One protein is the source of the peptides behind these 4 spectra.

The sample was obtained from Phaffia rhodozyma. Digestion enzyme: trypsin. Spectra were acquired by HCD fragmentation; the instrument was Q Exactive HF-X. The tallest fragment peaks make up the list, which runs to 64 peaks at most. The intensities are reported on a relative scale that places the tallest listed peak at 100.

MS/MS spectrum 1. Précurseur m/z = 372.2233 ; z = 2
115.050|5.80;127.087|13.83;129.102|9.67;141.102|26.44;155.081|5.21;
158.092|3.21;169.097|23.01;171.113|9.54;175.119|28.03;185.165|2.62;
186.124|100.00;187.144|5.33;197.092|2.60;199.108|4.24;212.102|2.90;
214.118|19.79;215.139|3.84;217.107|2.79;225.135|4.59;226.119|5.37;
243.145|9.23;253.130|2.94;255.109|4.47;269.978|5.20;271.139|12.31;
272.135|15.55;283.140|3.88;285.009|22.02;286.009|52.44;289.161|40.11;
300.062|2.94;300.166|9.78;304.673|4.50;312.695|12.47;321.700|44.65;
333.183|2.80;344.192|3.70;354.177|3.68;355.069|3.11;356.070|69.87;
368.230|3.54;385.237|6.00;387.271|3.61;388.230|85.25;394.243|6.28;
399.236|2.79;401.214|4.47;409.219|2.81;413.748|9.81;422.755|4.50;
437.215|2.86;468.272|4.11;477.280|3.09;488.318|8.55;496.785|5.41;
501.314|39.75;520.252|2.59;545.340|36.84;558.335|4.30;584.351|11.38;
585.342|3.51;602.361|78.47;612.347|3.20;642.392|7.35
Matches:
  TPGTVLR, 0.99
Matched peaks: 158.092 is y1-NH3, 171.113 is a2, 175.119 is y1, 199.108 is b2, 312.695 is y6-H2O++, 321.700 is y6++, 387.271 is y3, 488.318 is y4, 545.340 is y5, 642.392 is y6

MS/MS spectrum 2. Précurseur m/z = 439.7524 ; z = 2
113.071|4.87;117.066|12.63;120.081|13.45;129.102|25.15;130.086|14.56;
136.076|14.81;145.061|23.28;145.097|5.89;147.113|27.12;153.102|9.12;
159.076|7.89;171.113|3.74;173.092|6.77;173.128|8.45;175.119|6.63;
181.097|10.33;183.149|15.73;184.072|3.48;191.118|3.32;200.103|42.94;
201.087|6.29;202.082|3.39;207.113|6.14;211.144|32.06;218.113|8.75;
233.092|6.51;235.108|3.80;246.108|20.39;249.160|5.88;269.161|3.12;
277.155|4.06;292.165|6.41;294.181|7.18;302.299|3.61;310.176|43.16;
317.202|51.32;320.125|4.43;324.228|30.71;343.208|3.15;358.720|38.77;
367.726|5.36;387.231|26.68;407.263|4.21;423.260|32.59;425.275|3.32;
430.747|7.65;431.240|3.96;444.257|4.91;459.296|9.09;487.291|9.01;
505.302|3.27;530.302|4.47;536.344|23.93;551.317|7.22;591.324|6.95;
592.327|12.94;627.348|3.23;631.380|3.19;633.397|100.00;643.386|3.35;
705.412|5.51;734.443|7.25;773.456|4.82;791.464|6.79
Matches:
  SGTPLLYK, 0.99
Matched peaks: 117.066 is a2, 129.102 is y1-H2O, 130.086 is y1-NH3, 136.076 is Imm-Y, 145.061 is b2, 147.113 is y1, 159.076 is int. GT, 183.149 is int. PL-CO, 211.144 is int. PL, 218.113 is a3, 246.108 is b3, 249.160 is int. LY-CO, 277.155 is int. LY, 292.165 is y2-H2O, 310.176 is y2, 317.202 is y5++, 324.228 is int. PLL, 358.720 is y6-H2O++, 367.726 is y6++, 387.231 is y7-H2O++, 423.260 is y3, 425.275 is int. TPLL, 430.747 is p-H2O++, 431.240 is p-NH3++, 487.291 is int. PLLY, 536.344 is y4, 551.317 is b6-H2O, 633.397 is y5, 734.443 is y6, 773.456 is y7-H2O, 791.464 is y7

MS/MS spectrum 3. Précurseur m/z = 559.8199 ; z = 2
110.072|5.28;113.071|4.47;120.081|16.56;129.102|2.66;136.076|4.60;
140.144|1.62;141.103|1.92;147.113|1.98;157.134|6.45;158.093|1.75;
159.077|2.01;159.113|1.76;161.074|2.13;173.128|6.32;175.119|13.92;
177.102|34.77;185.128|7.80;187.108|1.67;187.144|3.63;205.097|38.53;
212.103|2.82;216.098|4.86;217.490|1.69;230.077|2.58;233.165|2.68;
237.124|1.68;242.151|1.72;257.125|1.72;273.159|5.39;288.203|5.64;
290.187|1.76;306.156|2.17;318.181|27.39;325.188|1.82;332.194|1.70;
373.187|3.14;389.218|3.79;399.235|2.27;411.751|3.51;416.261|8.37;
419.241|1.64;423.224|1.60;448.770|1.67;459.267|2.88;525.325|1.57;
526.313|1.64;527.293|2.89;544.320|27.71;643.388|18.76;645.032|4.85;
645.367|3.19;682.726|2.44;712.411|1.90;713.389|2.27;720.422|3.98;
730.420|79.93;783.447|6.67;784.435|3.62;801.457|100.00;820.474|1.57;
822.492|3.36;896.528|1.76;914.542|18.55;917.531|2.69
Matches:
  GFIASVQQLR, 0.99
Matched peaks: 120.081 is Imm-F, 157.134 is int. IA-CO, 158.093 is y1-NH3, 159.077 is int. AS, 159.113 is int. SV-CO, 175.119 is y1, 177.102 is a2, 185.128 is int. IA, 187.108 is int. SV, 205.097 is b2, 242.151 is int. QL, 257.125 is int. QQ, 288.203 is y2, 290.187 is a3, 318.181 is b3, 332.194 is int. FIA, 389.218 is b4, 399.235 is y3-NH3, 416.261 is y3, 448.770 is y8-H2O++, 526.313 is y4-H2O, 527.293 is y4-NH3, 544.320 is y4, 643.388 is y5, 712.411 is y6-H2O, 713.389 is y6-NH3, 730.420 is y6, 783.447 is y7-H2O, 784.435 is y7-NH3, 801.457 is y7, 896.528 is y8-H2O, 914.542 is y8

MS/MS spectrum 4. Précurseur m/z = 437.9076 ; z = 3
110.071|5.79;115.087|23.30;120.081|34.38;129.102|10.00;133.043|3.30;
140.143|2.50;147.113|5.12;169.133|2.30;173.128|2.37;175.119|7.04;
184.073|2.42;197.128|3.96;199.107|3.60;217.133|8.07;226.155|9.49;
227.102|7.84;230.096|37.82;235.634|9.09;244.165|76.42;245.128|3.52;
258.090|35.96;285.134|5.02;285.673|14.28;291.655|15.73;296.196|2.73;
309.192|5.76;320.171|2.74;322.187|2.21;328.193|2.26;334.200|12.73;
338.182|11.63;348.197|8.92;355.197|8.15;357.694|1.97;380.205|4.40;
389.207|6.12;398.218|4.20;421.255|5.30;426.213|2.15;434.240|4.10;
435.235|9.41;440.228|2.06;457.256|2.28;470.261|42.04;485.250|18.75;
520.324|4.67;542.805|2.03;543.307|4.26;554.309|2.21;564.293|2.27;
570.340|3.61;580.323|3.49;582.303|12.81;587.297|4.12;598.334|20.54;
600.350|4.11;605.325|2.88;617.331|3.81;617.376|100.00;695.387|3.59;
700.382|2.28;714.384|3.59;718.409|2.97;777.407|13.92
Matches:
  SIHFLPFPEPK, 0.99
Matched peaks: 110.071 is Imm-H, 120.081 is Imm-F, 129.102 is y1-H2O, 147.113 is y1, 173.128 is a2, 226.155 is y2-H2O, 235.634 is y4++, 244.165 is y2, 320.171 is b3-H2O, 338.182 is b3, 348.197 is b6++, 355.197 is y3-H2O, 357.694 is y6++, 398.218 is int. IHF, 457.256 is a4, 470.261 is y4, 485.250 is b4, 570.340 is a5, 580.323 is b5-H2O, 598.334 is b5, 617.331 is y5, 695.387 is b6, 714.384 is y6

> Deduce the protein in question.
Isoleucine--tRNA ligase, cytoplasmic (A0A0F7SKY3).

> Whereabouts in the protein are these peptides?
SGTPLLYK (410-417), TPGTVLR (521-527), SIHFLPFPEPK (810-820), GFIASVQQLR (1006-1015).

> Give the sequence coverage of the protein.
Sequence coverage: 36/1115 residues, 3%.